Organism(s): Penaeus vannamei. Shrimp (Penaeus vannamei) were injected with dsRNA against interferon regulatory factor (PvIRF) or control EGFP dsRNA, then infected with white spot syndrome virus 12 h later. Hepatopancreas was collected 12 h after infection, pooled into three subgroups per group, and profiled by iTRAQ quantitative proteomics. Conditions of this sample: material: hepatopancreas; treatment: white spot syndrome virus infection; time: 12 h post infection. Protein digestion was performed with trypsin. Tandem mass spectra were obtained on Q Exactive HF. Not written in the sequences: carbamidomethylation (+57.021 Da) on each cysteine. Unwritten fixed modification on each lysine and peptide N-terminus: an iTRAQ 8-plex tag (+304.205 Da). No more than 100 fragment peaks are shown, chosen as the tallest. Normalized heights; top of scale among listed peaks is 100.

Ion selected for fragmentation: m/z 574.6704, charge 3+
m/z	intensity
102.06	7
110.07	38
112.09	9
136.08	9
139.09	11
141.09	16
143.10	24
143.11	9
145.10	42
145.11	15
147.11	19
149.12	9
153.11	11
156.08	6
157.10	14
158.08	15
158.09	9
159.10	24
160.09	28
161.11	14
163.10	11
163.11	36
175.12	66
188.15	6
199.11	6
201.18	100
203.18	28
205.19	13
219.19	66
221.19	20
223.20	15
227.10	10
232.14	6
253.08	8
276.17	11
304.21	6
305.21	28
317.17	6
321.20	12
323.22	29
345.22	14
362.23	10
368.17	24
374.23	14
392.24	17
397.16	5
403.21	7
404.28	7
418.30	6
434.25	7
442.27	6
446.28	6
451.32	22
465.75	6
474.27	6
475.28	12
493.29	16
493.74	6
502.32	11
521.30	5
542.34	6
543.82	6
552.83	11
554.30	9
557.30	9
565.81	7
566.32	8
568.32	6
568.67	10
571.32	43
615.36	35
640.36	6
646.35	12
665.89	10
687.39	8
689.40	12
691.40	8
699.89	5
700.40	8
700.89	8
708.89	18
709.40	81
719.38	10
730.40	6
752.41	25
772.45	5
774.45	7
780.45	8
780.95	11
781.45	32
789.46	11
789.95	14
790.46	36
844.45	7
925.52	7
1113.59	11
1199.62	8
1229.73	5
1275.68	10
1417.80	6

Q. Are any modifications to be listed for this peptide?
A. No, there is none to report.

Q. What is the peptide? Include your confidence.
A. STPEKPEVAR (almost certain)

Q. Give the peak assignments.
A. y1 = 175.12, y5 = 571.32, y8(2+) = 615.36, b1 = 392.24, b2 = 493.29, y3 = 345.22, b2-18 = 475.28, b7(2+) = 689.40, y6(2+) = 502.32, precursor-18(3+) = 568.67, y9(2+) = 665.89, b4 = 719.38, imm R-17 = 112.09, y5-17 = 554.30, y1-17 = 158.09, a4 = 691.40, imm E = 102.06, b9(2+) = 774.45, y4 = 474.27, y8 = 1229.73

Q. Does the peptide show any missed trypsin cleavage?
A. No missed cleavages.

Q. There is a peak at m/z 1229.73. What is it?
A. Ion: y8. m/z: 1229.73. Corresponds to the last 8 residues (PEKPEVAR), charge 1+.

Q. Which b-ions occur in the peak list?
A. b1, b2, b4, b7 and b9.